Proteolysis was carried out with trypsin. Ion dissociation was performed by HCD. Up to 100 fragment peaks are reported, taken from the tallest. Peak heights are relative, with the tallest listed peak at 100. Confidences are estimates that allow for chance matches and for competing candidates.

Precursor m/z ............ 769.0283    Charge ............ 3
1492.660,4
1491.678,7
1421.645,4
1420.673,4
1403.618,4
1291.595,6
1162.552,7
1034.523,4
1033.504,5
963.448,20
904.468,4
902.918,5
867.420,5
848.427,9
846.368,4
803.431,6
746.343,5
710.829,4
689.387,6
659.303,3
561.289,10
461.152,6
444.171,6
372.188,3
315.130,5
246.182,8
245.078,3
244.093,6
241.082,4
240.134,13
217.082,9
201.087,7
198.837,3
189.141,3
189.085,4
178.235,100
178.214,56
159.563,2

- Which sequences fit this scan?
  {"EKNEAELAEEEETNKGEEVK": "99%"}

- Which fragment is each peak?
  240.134: b2-H2O, 246.182: y2, 315.130: internal NEA, 372.188: b3, 444.171: internal NEAE, 561.289: y5, 689.387: y6, 710.829: y12++, 746.343: y13++, 803.431: y7, 867.420: y15++, 902.918: y16++, 904.468: y8, 1033.504: y9, 1162.552: y10, 1291.595: y11, 1403.618: y12-NH3, 1491.678: y13

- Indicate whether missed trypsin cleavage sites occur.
  Uncut after K2 and K15; total 2.

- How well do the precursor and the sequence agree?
  The theoretical value, m/z 769.0274, yields a relative error of +1.1 ppm.